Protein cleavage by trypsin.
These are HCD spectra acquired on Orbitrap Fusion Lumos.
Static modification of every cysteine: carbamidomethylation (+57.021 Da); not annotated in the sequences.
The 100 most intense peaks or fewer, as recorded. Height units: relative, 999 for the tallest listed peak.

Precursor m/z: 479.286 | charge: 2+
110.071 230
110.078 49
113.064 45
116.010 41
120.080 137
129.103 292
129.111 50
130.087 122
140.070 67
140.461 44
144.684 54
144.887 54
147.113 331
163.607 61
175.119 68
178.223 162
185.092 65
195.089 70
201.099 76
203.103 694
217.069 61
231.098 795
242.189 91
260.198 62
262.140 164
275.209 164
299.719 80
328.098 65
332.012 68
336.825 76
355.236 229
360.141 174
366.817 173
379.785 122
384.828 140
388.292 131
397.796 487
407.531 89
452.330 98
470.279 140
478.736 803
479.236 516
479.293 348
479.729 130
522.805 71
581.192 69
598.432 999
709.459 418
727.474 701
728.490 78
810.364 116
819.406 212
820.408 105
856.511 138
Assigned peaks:
mz,ion
147.113,y1 +K
275.209,y2 +K
388.292,y3 +I
598.432,y5 +PI
299.719,y5++
727.474,y6 +E
856.511,y7 +E
231.098,b2 +TE
360.141,b3 +E
129.103,y1-H2O
130.087,y1-NH3
709.459,y6-H2O
355.236,y6-H2O++
203.103,a2
470.279,parent-H2O++
242.189,IK internal
Peptide: TEEPIIKK
Confidence in the match: 0.99
Other possibilities: none found
Modifications: none
Molecular formula: C43H76N10O14
Calculated mass: 956.5542 Da
Share of listed intensity explained: 51%
Bonds covered: 6 of 7
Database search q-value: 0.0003
Neutral mass: 956.557 Da
Residues the ladder does not order: P4-I5